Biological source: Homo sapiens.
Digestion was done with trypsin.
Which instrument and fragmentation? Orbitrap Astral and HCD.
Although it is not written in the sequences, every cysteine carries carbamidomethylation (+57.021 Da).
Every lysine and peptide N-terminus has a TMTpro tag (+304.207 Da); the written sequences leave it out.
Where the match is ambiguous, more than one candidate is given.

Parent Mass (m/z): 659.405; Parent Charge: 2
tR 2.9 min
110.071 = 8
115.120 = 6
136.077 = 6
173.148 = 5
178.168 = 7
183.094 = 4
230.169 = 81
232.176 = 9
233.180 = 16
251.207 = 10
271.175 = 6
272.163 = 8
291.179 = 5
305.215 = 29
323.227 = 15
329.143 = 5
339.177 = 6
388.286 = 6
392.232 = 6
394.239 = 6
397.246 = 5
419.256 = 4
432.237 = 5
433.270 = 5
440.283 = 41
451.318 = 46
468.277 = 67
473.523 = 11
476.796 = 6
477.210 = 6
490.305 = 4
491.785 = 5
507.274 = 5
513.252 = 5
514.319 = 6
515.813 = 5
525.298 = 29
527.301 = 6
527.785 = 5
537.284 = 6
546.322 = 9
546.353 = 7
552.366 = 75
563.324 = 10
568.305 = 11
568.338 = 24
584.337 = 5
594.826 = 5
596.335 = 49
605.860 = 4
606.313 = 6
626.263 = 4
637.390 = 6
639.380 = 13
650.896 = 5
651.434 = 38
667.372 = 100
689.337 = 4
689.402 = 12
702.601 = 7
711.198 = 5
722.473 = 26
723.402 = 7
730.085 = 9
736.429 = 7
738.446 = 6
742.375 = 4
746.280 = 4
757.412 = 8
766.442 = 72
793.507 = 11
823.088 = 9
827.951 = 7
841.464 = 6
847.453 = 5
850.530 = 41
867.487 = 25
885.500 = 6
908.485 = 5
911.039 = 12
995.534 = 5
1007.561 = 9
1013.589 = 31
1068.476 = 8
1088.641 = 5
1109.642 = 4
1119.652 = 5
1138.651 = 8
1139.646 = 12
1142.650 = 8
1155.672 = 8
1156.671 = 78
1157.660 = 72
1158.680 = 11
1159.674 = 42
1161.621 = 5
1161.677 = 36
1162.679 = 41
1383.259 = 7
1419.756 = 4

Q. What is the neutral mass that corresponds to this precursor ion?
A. Neutral mass: 1316.795 Da; formula: (m/z − 1.00728) × 2.

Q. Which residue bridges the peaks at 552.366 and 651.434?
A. Here the gap is 99.068, a match for valine (V) with its residue mass of 99.068.

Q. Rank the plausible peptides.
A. YGAAVTK, 0.99

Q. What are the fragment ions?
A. [(136.077, "imm(Y)"), (305.215, "intact tag"), (440.283, "a1+"), (451.318, "y1+"), (468.277, "b1+"), (525.298, "b2+"), (552.366, "y2+"), (568.338, "a3+"), (596.335, "b3+"), (639.380, "a4+"), (650.896, "parent-NH3++"), (651.434, "y3+"), (667.372, "b4+"), (722.473, "y4+"), (738.446, "a5+"), (766.442, "b5+"), (793.507, "y5+"), (850.530, "y6+"), (867.487, "b6+")]

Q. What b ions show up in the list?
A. b1, b2, b3, b4, b5 and b6.